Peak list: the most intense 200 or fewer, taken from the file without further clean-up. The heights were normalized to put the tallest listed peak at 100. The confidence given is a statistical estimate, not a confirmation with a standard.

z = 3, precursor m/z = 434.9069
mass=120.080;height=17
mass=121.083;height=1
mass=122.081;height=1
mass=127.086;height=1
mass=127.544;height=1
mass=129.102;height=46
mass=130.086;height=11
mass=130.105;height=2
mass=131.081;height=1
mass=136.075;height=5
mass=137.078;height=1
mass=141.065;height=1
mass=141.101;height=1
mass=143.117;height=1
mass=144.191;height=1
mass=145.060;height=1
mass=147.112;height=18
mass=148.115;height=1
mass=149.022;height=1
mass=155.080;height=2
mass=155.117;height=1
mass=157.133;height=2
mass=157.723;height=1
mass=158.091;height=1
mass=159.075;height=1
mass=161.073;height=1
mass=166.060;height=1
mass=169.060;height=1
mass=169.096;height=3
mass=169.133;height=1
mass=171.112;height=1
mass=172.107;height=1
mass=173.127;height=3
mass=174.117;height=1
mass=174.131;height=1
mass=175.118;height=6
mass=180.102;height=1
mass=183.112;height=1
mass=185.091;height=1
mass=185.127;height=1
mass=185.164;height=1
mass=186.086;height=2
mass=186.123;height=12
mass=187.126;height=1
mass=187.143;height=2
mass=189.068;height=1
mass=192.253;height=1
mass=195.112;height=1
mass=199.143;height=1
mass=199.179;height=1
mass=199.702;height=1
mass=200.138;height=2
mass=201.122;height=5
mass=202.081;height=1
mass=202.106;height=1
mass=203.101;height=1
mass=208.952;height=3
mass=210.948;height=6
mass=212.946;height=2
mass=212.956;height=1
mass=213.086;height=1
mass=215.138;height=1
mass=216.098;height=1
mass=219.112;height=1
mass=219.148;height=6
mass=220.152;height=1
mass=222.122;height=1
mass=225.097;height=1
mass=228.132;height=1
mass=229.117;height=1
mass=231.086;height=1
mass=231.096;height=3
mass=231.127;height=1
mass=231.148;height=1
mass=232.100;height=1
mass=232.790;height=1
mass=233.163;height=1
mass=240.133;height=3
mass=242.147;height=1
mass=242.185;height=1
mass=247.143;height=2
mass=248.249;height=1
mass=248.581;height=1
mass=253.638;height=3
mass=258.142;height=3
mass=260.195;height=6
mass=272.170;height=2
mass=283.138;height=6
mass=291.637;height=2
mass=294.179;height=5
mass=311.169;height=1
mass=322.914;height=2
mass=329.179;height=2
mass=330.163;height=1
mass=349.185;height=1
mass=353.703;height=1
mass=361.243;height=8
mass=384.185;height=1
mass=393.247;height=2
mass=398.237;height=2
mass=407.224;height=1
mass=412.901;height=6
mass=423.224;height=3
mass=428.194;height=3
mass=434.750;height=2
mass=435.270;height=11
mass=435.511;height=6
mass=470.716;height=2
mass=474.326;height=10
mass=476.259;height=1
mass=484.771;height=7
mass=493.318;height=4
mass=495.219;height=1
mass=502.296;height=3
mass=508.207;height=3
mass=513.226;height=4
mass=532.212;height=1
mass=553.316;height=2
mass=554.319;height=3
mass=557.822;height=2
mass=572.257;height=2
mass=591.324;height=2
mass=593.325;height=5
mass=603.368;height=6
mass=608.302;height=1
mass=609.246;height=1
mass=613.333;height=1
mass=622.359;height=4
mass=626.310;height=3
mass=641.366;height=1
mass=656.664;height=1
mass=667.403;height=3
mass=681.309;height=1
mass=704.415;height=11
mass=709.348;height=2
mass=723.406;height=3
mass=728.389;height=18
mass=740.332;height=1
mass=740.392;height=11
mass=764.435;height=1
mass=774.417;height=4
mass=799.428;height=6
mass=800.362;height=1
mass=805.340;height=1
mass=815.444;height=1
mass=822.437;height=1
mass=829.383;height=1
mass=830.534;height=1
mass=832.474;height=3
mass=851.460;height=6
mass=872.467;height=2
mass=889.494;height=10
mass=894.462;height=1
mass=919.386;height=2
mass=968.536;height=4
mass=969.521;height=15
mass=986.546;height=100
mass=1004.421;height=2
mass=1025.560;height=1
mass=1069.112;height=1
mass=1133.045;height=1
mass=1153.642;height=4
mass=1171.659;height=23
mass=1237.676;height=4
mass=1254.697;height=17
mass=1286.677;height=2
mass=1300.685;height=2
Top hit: MGKPGQTEITLK
Certainty: very high, 99%
PTMs: none; Calculated monoisotopic mass: 1301.7013 Da; Precursor error: -1.9 ppm; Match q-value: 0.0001; Measured neutral mass: 1301.699 Da; Order taken from the database: none
Fragment matches: int. PG-CO at 127.086; y1-H2O at 129.102; y1-NH3 at 130.086; y1-H2O iso1 at 130.105; y1 at 147.112; y1 iso1 at 148.115; int. PG at 155.080; int. GQ-CO at 158.091; a2 at 161.073; int. GQ at 186.086; int. GK at 186.123; int. GK iso1 at 187.126; int. IT-CO at 187.143; b2 at 189.068; int. TE-CO at 203.101; int. TE-H2O at 213.086; int. IT at 215.138; int. TE at 231.096; int. TE iso1 at 232.100; y2-H2O at 242.185; y2 at 260.195; int. PGQ at 283.138; b6-NH3 2+ at 291.637; y3 at 361.243; int. PGQT at 384.185; y4 at 474.326; y9-H2O 2+ at 484.771; int. PGQTE at 513.226; y10 2+ at 557.822; y5 at 603.368; int. PGQTEI at 626.310; y6 at 704.415; y7-NH3 at 815.444; b8 at 829.383; y7 at 832.474; y8-NH3 at 872.467; y8 at 889.494; y9-H2O at 968.536; y9-NH3 at 969.521; y9 at 986.546; y11-H2O at 1153.642; y11 at 1171.659

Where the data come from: Sampled organism(s): Arabidopsis thaliana. For digestion, trypsin was used. Measurements were performed with Q Exactive as the instrument. Where isotope peaks gave a fragment's charge, it was converted to its singly charged m/z.